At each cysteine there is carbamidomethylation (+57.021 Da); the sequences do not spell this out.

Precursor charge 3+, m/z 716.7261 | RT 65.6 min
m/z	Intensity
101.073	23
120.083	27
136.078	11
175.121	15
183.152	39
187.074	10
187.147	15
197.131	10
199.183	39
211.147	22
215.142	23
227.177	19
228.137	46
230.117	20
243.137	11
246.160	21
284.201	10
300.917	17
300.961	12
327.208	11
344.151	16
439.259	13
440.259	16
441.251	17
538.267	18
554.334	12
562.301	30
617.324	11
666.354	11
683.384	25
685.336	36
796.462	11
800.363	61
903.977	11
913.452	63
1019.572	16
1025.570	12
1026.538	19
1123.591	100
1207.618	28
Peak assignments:
* 101.073 = Imm-Q
* 120.083 = Imm-F
* 136.078 = Imm-Y
* 175.121 = y1
* 183.152 = internal-PL-28
* 187.147 = internal-LT-28
* 197.131 = internal-LT-18
* 199.183 = internal-LL-28
* 211.147 = internal-PL
* 215.142 = internal-LT
* 227.177 = internal-LL
* 228.137 = b2
* 230.117 = internal-TQ
* 243.137 = internal-LE
* 246.160 = y2
* 327.208 = b3
* 439.259 = internal-PLLD
* 440.259 = internal-LTQP
* 441.251 = b4
* 538.267 = y4
* 554.334 = b5
* 562.301 = y9^2+
* 617.324 = y10-18^2+
* 666.354 = b6-17
* 683.384 = b6
* 685.336 = y5
* 796.462 = b7
* 800.363 = y6
* 913.452 = y7
* 1025.570 = b9
* 1026.538 = y8
* 1123.591 = y9
Suggested sequence: INVNLELTQPLLDFYEAR
Estimated probability: 0.99
Mods: none
Chemical formula: C98H154N24O30
Mass error: +14.0 ppm
Explained intensity: 87%
Protein: Adenylate kinase (adk, A0AAW9JXV1)
Residues: 173-190

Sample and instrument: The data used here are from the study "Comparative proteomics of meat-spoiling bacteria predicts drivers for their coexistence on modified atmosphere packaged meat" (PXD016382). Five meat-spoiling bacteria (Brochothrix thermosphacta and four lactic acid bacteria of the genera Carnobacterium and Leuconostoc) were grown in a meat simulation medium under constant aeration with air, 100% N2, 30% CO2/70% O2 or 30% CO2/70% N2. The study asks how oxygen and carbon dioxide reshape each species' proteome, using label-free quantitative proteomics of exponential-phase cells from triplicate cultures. The sample: material: bacterial cells; medium: meat simulation medium; time: exponential growth phase. The proteins were cleaved with trypsin. The fragmentation method was HCD, and the measurements were made on Q Exactive HF-X.